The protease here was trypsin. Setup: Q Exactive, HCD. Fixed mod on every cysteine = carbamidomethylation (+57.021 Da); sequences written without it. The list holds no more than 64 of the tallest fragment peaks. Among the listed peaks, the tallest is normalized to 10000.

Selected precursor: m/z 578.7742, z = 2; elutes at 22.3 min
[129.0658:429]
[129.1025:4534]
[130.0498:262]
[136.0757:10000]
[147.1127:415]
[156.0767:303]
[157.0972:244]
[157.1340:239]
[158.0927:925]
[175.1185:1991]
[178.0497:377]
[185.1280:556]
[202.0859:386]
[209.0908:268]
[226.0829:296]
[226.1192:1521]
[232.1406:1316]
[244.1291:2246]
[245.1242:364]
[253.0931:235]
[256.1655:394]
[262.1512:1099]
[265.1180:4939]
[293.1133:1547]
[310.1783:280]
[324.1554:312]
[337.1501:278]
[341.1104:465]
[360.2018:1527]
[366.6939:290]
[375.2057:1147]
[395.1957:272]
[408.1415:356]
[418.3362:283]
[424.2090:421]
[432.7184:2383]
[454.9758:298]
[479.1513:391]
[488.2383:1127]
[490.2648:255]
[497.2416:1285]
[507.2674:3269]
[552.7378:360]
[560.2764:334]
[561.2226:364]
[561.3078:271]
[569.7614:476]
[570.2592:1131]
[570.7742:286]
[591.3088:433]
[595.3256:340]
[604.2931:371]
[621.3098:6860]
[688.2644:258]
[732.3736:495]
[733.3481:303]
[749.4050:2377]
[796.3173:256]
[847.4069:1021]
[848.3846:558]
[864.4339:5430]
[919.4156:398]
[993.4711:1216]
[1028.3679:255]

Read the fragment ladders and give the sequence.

The precursor appears at m/z 578.7742 with charge 2+; its neutral mass is 1155.534 Da.

Starting from water plus a proton (19.018), the y series reads from the C-terminus:
y1 175.1185: +156.1007 = R
y2 232.1406: +57.0221 = G
y3 360.2018: +128.0612 = Q
y4 507.2674: +147.0656 = F
y5 621.3098: +114.0424 = N
y6 749.4050: +128.0952 = K
y7 864.4339: +115.0289 = D
y8 993.4711: +129.0372 = E
From the final y ion to the whole peptide (MH+): 163.07 = Y

Starting from a proton (1.007), the b series reads from the N-terminus:
b2 293.1133: +292.1060 = a gap that could be E + Y
b3 408.1415: +115.0282 = D

This spectrum was matched to YEDKNFQGR, which has a computed mass of 1155.531 Da.

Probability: 0.99
Ion assignments:
136.0757  immonium Y
158.0927  y1-NH3+
175.1185  y1+
232.1406  y2+
244.1291  internal DK
265.1180  a2+
293.1133  b2+
360.2018  y3+
366.6939  y6-NH3++
375.2057  y6++
408.1415  b3+
424.2090  y7-NH3++
432.7184  y7++
488.2383  y8-H2O++
497.2416  y8++
507.2674  y4+
569.7614  parent-H2O++
570.2592  parent-NH3++
621.3098  y5+
732.3736  y6-NH3+
749.4050  y6+
847.4069  y7-NH3+
864.4339  y7+
993.4711  y8+